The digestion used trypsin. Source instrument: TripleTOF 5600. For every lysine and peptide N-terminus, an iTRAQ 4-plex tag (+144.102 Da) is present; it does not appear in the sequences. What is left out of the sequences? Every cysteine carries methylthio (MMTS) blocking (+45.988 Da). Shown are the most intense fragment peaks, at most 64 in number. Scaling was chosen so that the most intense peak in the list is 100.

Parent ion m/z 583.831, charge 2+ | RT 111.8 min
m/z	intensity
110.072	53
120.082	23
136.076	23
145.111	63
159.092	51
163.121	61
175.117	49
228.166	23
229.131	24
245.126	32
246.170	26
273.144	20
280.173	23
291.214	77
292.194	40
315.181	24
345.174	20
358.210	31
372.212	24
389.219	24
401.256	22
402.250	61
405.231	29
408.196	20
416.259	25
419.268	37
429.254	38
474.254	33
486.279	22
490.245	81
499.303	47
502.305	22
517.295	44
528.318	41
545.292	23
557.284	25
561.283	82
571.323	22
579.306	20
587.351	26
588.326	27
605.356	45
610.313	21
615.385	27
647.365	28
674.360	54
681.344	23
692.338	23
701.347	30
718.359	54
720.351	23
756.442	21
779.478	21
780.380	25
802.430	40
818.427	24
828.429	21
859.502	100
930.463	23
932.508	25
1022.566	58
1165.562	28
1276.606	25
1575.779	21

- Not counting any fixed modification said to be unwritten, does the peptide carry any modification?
  No.

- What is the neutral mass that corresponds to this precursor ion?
  It is 1165.647 Da, since (m/z − 1.00728) × 2 gives that value.

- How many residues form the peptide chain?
  It contains 8 residues.

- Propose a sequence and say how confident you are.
  YPFLLVDR
Conf.: very strong

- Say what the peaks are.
  120.08 imm F; 136.08 imm Y; 145.11 whole tag; 175.12 y1; 280.17 a1; 389.22 y3; 405.23 b2; 502.31 y4; 615.39 y5; 647.37 b4-H2O; 859.50 y7